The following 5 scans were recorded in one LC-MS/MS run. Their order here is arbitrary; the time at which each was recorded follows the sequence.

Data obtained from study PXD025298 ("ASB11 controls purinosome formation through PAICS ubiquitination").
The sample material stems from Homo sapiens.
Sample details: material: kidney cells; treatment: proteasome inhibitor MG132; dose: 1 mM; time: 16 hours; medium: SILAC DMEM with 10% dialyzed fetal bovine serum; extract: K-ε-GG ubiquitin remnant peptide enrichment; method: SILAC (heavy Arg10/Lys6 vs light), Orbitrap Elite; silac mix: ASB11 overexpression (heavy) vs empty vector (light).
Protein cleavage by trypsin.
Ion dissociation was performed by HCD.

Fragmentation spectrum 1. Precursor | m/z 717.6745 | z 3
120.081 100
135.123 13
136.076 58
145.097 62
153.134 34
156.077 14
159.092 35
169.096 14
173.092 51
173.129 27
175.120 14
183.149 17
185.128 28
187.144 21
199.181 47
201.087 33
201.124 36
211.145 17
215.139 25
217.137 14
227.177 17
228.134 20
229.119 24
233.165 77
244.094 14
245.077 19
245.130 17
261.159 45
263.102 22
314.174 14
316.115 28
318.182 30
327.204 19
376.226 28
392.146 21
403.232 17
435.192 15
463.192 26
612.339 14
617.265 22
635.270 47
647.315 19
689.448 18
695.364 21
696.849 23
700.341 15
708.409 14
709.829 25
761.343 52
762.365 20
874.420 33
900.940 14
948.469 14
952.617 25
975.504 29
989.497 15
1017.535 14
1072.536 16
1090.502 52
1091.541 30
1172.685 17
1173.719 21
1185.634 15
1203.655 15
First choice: TAFDEAIAELDTLNEDSYK(+6.02)
Match probability: 0.99
Peaks accounted for: 153.134: y(1), 403.232: y(3), 647.315: y(5), 761.343: y(6), 874.420: y(7), 1090.502: y(9), 173.092: b(2), 435.192: b(4), 635.270: b(6), 135.123: y(1)-H2O, 617.265: b(6)-H2O, 145.097: a(2), 314.174: int(EAI), 316.115: int(DEA), 392.146: int(FDE), 463.192: int(AFDE), 120.081: immonium F, 136.076: immonium Y
Elution time: 81.4 minutes

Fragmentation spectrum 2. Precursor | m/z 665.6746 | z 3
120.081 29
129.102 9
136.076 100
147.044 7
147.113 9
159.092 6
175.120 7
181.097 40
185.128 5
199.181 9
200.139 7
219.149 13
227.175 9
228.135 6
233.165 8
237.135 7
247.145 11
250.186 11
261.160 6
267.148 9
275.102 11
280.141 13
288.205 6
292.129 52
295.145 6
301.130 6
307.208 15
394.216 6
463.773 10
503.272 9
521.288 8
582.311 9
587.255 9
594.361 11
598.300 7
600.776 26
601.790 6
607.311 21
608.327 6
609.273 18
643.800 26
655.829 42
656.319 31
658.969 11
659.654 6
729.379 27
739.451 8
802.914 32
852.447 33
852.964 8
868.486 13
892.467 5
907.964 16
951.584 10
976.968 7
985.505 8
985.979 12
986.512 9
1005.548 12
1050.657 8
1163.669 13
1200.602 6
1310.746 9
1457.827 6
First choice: YQVFFFGTHETAFLGPK(+6.02)
Match probability: 0.99
Peaks accounted for: 250.186: y(2), 307.208: y(3), 739.451: y(7), 868.486: y(8), 1005.548: y(9), 503.272: y(9)(2+), 582.311: y(11)(2+), 729.379: y(13)(2+), 802.914: y(14)(2+), 852.447: y(15)(2+), 292.129: b(2), 907.964: y(16)-NH3(2+), 275.102: b(2)-NH3, 200.139: int(QV-CO), 219.149: int(VF-CO), 228.135: int(QV), 233.165: int(FL-CO), 247.145: int(VF), 261.160: int(FL), 267.148: int(FF-CO), 295.145: int(FF), 394.216: int(VFF), 120.081: immonium F, 136.076: immonium Y
Elution time: 73.0 minutes

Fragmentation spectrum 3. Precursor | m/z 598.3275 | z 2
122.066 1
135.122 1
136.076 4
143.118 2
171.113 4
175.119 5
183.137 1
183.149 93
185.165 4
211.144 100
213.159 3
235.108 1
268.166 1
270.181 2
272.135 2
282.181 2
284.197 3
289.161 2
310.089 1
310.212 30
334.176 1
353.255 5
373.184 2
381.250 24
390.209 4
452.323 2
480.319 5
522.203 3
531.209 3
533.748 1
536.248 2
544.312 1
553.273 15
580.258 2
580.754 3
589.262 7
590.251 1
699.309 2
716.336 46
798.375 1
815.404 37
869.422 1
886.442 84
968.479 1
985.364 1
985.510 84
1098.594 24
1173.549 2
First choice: PLVAVYYTNR
Match probability: 0.99
Peaks accounted for: 175.119: y(1), 289.161: y(2), 390.209: y(3), 553.273: y(4), 716.336: y(5), 815.404: y(6), 886.442: y(7), 985.510: y(8), 1098.594: y(9), 211.144: b(2), 310.212: b(3), 381.250: b(4), 480.319: b(5), 272.135: y(2)-NH3, 373.184: y(3)-NH3, 536.248: y(4)-NH3, 699.309: y(5)-NH3, 798.375: y(6)-NH3, 869.422: y(7)-NH3, 968.479: y(8)-NH3, 183.149: a(2), 353.255: a(4), 452.323: a(5), 143.118: int(VA-CO), 171.113: int(VA), 185.165: int(LV-CO), 213.159: int(LV), 270.181: int(VAV), 284.197: int(LVA), 334.176: int(AVY), 136.076: immonium Y
Elution time: 46.2 minutes

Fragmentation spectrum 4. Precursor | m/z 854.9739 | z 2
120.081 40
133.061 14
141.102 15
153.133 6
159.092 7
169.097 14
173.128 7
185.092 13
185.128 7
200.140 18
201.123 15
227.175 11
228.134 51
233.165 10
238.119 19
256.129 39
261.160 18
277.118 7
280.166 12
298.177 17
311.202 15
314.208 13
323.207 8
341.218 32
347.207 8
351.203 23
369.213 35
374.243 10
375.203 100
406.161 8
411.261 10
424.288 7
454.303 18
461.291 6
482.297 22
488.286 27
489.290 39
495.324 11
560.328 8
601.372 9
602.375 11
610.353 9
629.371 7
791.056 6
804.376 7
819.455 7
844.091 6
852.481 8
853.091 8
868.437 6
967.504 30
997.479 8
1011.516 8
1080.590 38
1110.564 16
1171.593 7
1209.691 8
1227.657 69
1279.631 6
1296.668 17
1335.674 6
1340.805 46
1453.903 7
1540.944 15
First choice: APSIIFIDELDAIGTK(+6.02)
Match probability: 0.99
Peaks accounted for: 153.133: y(1), 311.202: y(3), 424.288: y(4), 495.324: y(5), 610.353: y(6), 852.481: y(8), 967.504: y(9), 1080.590: y(10), 1227.657: y(11), 819.455: y(15)(2+), 169.097: b(2), 256.129: b(3), 369.213: b(4), 482.297: b(5), 629.371: b(6), 238.119: b(3)-H2O, 351.203: b(4)-H2O, 141.102: a(2), 228.134: a(3), 341.218: a(4), 454.303: a(5), 601.372: a(6), 173.128: int(SI-CO), 185.092: int(PS), 185.128: int(AI), 201.123: int(SI), 227.175: int(II), 233.165: int(IF-CO), 261.160: int(IF), 280.166: int(PSI-H2O), 298.177: int(PSI), 314.208: int(SII), 374.243: int(IIF), 411.261: int(PSII), 120.081: immonium F
Elution time: 82.0 minutes

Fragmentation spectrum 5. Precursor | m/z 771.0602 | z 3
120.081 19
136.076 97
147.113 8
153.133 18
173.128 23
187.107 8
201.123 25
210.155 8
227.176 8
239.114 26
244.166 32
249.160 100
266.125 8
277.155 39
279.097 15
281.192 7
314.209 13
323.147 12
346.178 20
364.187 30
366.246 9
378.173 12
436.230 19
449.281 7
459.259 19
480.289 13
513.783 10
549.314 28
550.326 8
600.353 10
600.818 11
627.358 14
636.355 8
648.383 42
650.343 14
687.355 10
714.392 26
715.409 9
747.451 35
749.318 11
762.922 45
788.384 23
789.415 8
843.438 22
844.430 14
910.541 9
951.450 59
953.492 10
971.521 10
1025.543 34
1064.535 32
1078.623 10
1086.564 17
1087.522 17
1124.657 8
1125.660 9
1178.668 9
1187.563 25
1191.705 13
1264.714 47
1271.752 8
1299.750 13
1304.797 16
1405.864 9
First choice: GAHGIIVVYDVTDQESFNNVK(+6.02)
Match probability: 0.99
Peaks accounted for: 153.133: y(1), 366.246: y(3), 480.289: y(4), 627.358: y(5), 714.392: y(6), 843.438: y(7), 1187.563: y(10), 266.125: b(3), 323.147: b(4), 436.230: b(5), 549.314: b(6), 648.383: b(7), 747.451: b(8), 1025.543: b(10), 953.492: y(8)-H2O, 378.173: int(VYD), 120.081: immonium F, 136.076: immonium Y, 550.326: b(6) 13C, 844.430: y(7) 13C
Elution time: 58.7 minutes